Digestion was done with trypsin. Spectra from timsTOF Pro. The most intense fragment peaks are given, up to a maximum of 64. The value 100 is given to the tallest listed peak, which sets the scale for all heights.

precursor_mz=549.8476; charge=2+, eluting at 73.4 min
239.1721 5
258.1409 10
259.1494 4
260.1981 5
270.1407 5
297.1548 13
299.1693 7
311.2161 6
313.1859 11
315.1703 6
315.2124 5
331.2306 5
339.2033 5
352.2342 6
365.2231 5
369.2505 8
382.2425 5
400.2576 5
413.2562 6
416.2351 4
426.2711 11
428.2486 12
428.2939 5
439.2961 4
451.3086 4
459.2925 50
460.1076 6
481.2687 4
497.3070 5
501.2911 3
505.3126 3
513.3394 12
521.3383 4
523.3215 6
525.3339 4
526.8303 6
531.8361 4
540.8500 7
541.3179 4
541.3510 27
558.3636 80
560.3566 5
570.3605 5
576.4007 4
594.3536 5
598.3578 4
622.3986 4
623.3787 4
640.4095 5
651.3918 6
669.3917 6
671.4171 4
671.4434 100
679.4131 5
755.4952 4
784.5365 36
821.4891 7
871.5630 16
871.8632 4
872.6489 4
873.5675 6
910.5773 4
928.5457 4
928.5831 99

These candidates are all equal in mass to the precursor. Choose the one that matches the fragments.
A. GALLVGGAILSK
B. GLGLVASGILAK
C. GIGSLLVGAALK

Best fit: C
Matched fragment ions of the b and y series: 1 for A, 5 for B and 12 for C.

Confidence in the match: 99%
What each peak is:
* 260.1981 = y2
* 297.1548 = b4-18
* 299.1693 = VGAA internal
* 313.1859 = GAAL internal
* 315.1703 = b4
* 331.2306 = y3
* 400.2576 = a5
* 428.2486 = b5
* 459.2925 = y5
* 521.3383 = y11^2+
* 523.3215 = b6-18
* 540.8500 = p-18^2+
* 558.3636 = y6
* 622.3986 = b7-18
* 640.4095 = b7
* 671.4434 = y7
* 679.4131 = b8-18
* 784.5365 = y8
* 821.4891 = b10-18
* 871.5630 = y9
* 910.5773 = y10-18
* 928.5831 = y10